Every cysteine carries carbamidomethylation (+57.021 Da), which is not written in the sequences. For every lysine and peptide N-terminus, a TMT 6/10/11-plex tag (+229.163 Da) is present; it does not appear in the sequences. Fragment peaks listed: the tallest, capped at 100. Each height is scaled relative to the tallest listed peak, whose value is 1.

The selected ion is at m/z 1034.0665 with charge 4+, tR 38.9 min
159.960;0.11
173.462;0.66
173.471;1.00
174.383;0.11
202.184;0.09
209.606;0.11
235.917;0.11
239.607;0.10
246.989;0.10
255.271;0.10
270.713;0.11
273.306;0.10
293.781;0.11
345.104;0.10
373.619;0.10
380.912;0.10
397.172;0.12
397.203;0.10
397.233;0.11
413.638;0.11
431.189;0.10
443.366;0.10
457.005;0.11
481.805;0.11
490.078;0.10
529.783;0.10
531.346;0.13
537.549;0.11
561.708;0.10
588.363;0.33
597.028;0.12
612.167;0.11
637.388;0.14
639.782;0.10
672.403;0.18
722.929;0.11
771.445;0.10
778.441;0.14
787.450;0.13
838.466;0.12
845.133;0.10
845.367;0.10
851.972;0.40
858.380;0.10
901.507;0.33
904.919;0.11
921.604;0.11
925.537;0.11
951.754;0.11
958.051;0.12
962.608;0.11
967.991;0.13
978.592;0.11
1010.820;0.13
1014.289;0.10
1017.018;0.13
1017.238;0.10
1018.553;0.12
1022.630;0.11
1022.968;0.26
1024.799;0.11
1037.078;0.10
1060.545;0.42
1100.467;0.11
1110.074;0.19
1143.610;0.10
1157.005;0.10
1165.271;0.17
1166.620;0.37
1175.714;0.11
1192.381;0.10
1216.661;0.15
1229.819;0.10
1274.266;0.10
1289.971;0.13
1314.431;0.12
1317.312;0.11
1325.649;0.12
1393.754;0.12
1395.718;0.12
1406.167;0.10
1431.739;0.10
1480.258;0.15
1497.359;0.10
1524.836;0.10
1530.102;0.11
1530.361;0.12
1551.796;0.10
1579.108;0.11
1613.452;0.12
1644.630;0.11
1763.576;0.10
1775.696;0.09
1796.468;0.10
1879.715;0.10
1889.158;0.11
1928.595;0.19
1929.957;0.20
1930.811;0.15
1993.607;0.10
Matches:
  KFEVVNPATEEVIVSVCEATEKDVDVAVAAAR 90%
Elemental formula: C173[13C]12H305N42[15N]3O58S
Calculated monoisotopic mass: 4132.2334 Da
Cleavages seen: 12 of 31
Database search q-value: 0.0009
Species: Chaetomium thermophilum
Neutral mass: 4132.237 Da
Order not shown by the fragments: K1-V4, P7-A8, V16-E21, K22-R32
Fragment assignments: 481.805 (b4(2+)); 531.346 (b5(2+)); 588.363 (b6(2+)); 672.403 (b8(2+)); 722.929 (b9(2+)); 778.441 (b10-18(2+)); 787.450 (b10(2+)); 851.972 (b11(2+)); 901.507 (b12(2+)); 958.051 (b13(2+)); 962.608 (b4); 1017.018 (y17(2+)); 1060.545 (y18(2+)); 1110.074 (y19(2+)); 1166.620 (y20(2+)); 1175.714 (b6); 1395.718 (b21(2+))

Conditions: Sample from Thermochaetoides thermophila. The sample: strain: CGMCC 3.17990; material: mycelium; medium: CCM medium; time: 3 days growth; temperature: 30, 50 and 55 °C mixed in one TMT set; fraction: 17. Enzymatic digestion was performed using trypsin. The instrument was Q Exactive Plus, and the fragmentation method was HCD.